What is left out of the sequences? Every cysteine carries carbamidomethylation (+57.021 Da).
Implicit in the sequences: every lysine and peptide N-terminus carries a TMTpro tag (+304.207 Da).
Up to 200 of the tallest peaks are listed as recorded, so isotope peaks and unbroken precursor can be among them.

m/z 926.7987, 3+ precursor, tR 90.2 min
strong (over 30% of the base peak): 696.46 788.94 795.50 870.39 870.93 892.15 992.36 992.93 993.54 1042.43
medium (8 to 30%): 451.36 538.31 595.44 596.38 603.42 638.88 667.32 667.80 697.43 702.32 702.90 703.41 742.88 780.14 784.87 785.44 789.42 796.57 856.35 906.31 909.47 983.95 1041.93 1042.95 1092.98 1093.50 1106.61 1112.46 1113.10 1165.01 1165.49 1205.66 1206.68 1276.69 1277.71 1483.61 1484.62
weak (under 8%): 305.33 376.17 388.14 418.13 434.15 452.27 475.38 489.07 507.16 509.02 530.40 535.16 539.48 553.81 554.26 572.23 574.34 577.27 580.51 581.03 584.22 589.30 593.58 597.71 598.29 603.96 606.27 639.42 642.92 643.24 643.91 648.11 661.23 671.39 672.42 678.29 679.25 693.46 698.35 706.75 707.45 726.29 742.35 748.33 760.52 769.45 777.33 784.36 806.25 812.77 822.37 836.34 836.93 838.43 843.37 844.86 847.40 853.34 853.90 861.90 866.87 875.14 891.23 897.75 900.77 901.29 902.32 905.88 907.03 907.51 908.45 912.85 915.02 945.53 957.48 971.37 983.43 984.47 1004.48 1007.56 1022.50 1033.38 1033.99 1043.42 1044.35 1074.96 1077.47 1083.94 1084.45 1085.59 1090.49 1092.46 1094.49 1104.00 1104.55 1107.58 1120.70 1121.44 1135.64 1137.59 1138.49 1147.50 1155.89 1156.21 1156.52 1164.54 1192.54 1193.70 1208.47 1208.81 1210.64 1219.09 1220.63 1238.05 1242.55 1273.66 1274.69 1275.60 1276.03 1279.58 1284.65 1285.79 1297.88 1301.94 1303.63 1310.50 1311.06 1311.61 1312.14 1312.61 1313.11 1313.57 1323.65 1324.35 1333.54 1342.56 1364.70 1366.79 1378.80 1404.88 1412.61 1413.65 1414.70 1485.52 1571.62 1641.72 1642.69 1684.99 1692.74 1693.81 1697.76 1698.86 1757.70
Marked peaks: 451.36: y1, 452.27: y1 isotope, 538.31: y2, 539.48: y2 isotope, 595.44: y3, 596.38: y3 isotope, 696.46: y4, 697.43: y4 isotope, 769.45: b4, 795.50: y5, 796.57: y5 isotope, 992.93: b15²⁺, 1042.43: b16²⁺, 1092.98: b17²⁺, 1137.59: y8, 1138.49: y8 isotope, 1208.81: y9, 1366.79: y11, 1412.61: b9, 1483.61: b10, 1641.72: b12, 1642.69: b12 isotope
Peptide call: ETSFYDM[+15.9949]FAASADNIVTGSK
Probability: 90%
Alternative assignments: -
Modified residues: oxidation on M7 | Mass error: +1.0 ppm | Backbone bonds with an ion: 10 of 19 | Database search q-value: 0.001 | Precursor neutral mass: 2777.374 Da

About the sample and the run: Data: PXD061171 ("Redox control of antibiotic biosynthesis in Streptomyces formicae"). The sample is from Streptomyces formicae. Conditions of this sample: material: whole-cell biomass; medium: SFM agar; time: 5 days growth. Cleavage enzyme: trypsin. Setup: Orbitrap Eclipse, CID. Fragments were measured at unit resolution, so match them within 0.5 m/z.